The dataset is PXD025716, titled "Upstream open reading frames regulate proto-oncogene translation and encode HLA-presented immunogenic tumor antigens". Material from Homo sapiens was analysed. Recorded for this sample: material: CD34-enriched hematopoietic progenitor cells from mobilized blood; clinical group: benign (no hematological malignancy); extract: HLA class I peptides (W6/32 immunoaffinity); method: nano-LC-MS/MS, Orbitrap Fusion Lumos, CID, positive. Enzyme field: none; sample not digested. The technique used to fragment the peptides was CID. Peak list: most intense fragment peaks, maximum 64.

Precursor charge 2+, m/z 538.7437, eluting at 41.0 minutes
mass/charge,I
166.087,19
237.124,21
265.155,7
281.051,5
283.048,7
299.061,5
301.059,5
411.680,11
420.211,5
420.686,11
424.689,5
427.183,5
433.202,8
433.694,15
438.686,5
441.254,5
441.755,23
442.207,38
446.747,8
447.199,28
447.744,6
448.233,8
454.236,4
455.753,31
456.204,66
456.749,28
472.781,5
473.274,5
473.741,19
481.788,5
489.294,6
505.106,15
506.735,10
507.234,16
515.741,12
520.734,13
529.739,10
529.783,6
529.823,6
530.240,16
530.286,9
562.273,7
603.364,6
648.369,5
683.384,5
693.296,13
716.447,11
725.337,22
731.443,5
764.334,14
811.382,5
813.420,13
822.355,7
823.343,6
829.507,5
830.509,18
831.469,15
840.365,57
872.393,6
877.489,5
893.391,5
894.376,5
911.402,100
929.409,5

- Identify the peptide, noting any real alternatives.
  FGSRNYDAF
ID confidence: 0.99

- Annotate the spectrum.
  y1 = 166.087; y2 = 237.124; b7-H2O²⁺ = 411.680; b7²⁺ = 420.686; b8-H2O²⁺ = 447.199; b4 = 448.233; b8²⁺ = 456.204; precursor-H2O²⁺ = 529.739; b5 = 562.273; b6 = 725.337; b7-H2O = 822.355; b7-NH3 = 823.343; b7 = 840.365; y7 = 872.393; b8-H2O = 893.391; b8-NH3 = 894.376; b8 = 911.402; y8 = 929.409

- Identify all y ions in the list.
  y1, y2, y7 and y8.